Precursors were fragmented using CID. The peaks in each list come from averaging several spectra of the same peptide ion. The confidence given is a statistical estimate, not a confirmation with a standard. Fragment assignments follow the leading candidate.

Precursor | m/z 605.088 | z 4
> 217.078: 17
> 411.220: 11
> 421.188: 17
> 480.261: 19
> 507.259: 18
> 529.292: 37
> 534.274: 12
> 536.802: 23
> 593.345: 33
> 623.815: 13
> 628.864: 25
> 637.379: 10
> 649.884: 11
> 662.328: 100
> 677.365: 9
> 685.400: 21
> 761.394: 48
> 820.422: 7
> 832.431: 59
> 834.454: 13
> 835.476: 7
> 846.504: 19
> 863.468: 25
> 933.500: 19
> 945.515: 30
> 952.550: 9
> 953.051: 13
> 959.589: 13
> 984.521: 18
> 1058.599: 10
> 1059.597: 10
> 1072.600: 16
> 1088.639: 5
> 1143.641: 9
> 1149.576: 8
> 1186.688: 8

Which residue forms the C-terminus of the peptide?
H = histidine.

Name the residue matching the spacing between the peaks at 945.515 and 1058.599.
A difference of 113.084 is observed; it matches leucine or isoleucine (L/I), residue mass 113.084.

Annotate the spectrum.
217.078 (b2) | 421.188 (y3) | 534.274 (y4) | 623.815 (b12^2) | 662.328 (y6) | 761.394 (y7) | 832.431 (y8) | 945.515 (y9) | 952.550 (y18^2) | 953.051 (y18^2 isotope) | 1058.599 (y10) | 1059.597 (y10 isotope) | 1149.576 (b11)

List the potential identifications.
SEAPEPTRPAIPILLAVGAIHQH
Probability: 0.99

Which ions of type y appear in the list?
y3, y4, y6, y7, y8, y9, y10 and y18.

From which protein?
Ferredoxin-dependent glutamate synthase, chloroplastic (GLSF, P23225), residues 708 to 730.